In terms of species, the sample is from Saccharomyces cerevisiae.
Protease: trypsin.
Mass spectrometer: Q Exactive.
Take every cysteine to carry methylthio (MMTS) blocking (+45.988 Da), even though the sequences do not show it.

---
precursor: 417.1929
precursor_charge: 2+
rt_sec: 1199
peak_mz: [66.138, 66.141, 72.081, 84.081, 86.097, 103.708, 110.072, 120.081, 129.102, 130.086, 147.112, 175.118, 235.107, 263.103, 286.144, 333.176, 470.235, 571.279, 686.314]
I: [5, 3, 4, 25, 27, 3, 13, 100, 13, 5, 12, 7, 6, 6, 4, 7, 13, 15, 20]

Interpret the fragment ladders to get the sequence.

A neutral mass of 832.371 Da follows from the precursor at m/z 417.1929 with charge 2+.

The y ladder begins at 19.018 (water plus a proton) and is read from the C-terminus:
y1 147.112: +128.094 = K
y 333.176: +186.064 = a gap that fits W, or A + D, or E + G (order open)
y 470.235: +137.059 = H
y 571.279: +101.044 = T
y 686.314: +115.035 = D
MH+ - last y ion: 147.06 = F

Sequence with mass gaps: FDTH[186.064 Da]K.

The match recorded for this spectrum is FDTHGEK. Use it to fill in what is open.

186.064 Da is GE, whose residues add up to 186.064.
The whole peptide comes to 832.372 Da, against 832.371 measured.

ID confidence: 0.99
What each peak is: 84.081 = immonium K-NH3, 110.072 = immonium H, 120.081 = immonium F, 129.102 = y1-H2O, 130.086 = y1-NH3, 147.112 = y1, 235.107 = a2, 263.103 = b2, 286.144 = y5(2+), 333.176 = y3, 470.235 = y4, 571.279 = y5, 686.314 = y6